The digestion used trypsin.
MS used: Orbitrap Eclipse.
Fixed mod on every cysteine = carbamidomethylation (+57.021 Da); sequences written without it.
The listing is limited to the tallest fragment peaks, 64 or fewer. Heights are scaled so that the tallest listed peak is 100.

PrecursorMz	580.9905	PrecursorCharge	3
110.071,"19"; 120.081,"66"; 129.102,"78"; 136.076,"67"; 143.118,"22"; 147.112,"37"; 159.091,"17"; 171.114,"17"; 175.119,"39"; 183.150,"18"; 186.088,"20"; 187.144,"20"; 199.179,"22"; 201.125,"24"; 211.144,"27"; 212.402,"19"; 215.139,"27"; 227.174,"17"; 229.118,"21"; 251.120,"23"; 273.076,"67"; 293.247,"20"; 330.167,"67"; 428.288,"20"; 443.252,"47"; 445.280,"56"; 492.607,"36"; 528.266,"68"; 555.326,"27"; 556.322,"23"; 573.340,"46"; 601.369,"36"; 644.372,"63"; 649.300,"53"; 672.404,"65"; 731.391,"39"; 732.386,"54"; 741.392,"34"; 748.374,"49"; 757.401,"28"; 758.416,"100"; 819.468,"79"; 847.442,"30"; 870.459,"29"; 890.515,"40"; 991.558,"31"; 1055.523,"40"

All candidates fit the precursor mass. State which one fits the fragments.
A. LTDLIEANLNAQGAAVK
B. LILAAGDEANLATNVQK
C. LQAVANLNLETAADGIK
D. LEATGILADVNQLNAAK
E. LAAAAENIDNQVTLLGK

LTDLIEANLNAQGAAVK, option A.

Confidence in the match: very strong, 99%
Explained peaks:
| m/z | ion |
|---|---|
| 129.102 | y1-H2O |
| 147.112 | y1 |
| 187.144 | a2 |
| 215.139 | b2 |
| 330.167 | b3 |
| 443.252 | b4 |
| 445.280 | y5 |
| 573.340 | y6 |
| 644.372 | y7 |
| 741.392 | y8-NH3 |
| 758.416 | y8 |
| 870.459 | b8 |